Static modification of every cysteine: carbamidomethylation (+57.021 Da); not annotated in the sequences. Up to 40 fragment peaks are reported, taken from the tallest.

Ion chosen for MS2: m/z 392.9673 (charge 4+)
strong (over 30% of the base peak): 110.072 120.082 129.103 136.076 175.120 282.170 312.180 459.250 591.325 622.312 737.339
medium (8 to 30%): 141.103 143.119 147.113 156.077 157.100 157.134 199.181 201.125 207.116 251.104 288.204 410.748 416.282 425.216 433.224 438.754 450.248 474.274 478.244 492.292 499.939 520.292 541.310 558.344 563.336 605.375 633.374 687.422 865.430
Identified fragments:
175.12	y1 +R
312.18	y2 +H
459.25	y3 +F
622.31	y4 +Y
737.34	y5 +D
865.43	y6 +K
433.22	y6++
499.94	y11+++
478.24	b4
591.33	b5 +I
474.27	b8++ +IKD
207.12	a2
450.25	a4
563.34	a5
201.13	int(SI)
520.29	int(YRSI)
110.07	imm(H)
120.08	imm(F)
136.08	imm(Y)
Rank 1: AYRSIIKDYFHR
ID confidence: almost certain, 99%
Formula: C73H109N21O18; Monoisotopic mass: 1567.8259 Da; Error: +9.0 ppm; Matched intensity: 61%; Cleavages seen: 9 of 11; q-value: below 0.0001; Source protein: Glycine amidinotransferase, mitochondrial (GATM, P50440); Residues: 195-206; Protein's organism: Homo sapiens; Observed mass: 1567.840 Da

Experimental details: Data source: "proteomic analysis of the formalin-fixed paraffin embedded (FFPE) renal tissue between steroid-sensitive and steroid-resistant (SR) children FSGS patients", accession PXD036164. The sample under study is from Homo sapiens. The enzyme used for digestion was trypsin. The fragmentation method was HCD, and the measurements were made on Q Exactive HF.